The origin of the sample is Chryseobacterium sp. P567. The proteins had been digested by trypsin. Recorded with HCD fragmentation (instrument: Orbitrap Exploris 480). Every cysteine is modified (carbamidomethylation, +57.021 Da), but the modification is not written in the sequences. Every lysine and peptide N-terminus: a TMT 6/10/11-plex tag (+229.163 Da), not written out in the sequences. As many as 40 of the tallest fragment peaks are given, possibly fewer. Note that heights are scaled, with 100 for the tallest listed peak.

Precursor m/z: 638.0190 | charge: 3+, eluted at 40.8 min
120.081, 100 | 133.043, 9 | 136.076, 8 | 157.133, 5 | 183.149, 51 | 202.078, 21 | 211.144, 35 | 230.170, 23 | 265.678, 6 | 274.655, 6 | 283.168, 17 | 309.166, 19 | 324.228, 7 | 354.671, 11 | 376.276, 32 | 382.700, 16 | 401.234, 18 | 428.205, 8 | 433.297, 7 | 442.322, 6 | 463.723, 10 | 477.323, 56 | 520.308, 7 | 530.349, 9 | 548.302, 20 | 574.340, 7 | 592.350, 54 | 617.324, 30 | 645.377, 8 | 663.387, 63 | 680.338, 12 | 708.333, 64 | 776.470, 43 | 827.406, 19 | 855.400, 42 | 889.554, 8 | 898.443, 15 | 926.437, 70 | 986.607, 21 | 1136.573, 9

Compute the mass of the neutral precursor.
Take the m/z, subtract 1.00728, multiply what remains by 3, and you get 1911.035 Da.

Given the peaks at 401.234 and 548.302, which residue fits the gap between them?
Observed difference: 147.068. Matching residue: phenylalanine (F). Residue mass: 147.068.

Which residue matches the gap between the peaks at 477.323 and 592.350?
The two peaks differ by 115.027; this matches aspartate (D), residue mass 115.027.

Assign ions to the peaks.
y(1): 376.276
y(2): 477.323
y(3): 592.350
y(4): 663.387
y(5): 776.470
y(6): 889.554
y(7): 986.607
b(2): 401.234
b(3): 548.302
b(4): 708.333
b(5): 855.400
b(6): 926.437
b(8): 1136.573
y(3)-H2O: 574.340
y(4)-H2O: 645.377
a(3): 520.308
a(4): 680.338
a(5): 827.406
a(6): 898.443
int(PI-CO): 183.149
int(PI): 211.144
int(PII): 324.228
immonium F: 120.081
immonium C(cam): 133.043
intact tag: 230.170

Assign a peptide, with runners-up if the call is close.
1. GNFCFAPIIADTK | 99%

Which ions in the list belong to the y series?
y1, y2, y3, y4, y5, y6 and y7.

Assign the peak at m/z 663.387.
The peak at m/z 663.387 is the ion y(4), which here means the last 4 residues (ADTK), charge 1+.